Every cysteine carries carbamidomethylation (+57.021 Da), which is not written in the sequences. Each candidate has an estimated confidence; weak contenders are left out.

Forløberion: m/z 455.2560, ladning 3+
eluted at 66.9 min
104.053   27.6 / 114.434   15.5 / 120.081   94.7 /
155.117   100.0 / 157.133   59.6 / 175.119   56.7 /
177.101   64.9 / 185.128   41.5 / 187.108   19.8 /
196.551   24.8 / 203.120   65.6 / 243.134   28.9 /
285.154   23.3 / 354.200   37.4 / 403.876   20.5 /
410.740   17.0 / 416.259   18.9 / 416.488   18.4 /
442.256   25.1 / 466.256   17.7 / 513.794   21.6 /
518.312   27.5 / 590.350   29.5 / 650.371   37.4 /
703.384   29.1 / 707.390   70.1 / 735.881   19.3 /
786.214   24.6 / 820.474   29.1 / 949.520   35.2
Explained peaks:
* 175.119 = y1+
* 416.259 = y3+
* 650.371 = y5+
* 707.390 = y6+
* 354.200 = y6++
* 820.474 = y7+
* 410.740 = y7++
* 949.520 = y8+
* 466.256 = y8-H2O++
* 203.120 = a2+
* 104.053 = immonium M
Peptide candidates:
#1 VMALELGPHQIR | 99%
Molecular formula: C60H102N18O16S; Monoisotopic mass: 1362.7442 Da; Backbone bonds with an ion: 6 of 11; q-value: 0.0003; Neutral mass: 1362.746 Da; Residues the ladder does not order: V1-L4, P8-H9, Q10-I11

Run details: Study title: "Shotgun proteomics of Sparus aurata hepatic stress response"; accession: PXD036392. Organism(s): Sparus aurata. Protease: trypsin. Instrument of acquisition: Q Exactive.